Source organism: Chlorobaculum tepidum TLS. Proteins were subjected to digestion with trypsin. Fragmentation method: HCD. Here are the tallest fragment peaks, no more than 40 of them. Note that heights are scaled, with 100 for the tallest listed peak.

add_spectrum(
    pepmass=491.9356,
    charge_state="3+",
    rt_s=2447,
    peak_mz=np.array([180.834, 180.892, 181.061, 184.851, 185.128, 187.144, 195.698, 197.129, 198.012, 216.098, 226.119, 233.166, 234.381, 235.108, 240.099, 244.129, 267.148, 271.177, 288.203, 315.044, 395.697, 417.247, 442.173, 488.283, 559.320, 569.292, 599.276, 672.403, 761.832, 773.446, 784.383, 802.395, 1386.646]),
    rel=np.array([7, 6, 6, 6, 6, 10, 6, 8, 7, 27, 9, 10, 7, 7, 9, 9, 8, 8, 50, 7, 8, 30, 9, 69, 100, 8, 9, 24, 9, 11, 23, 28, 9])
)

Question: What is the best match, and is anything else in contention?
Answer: {"SQDKLETLAAELR": 0.99}

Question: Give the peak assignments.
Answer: [(185.13, "internal-LA"), (216.10, "b2"), (244.13, "internal-DK"), (271.18, "y2-NH3"), (288.20, "y2"), (417.25, "y3"), (488.28, "y4"), (559.32, "y5"), (672.40, "y6"), (773.45, "y7"), (784.38, "b7-H2O"), (802.40, "b7")]

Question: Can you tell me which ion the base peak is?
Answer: The ion y5 gives the peak at m/z 559.320; it corresponds to the last 5 residues (AAELR), charge 1+.

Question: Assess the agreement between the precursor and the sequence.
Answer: The computed m/z is 491.9351; the error is therefore +1.0 ppm.

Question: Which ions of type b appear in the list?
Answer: b2 and b7.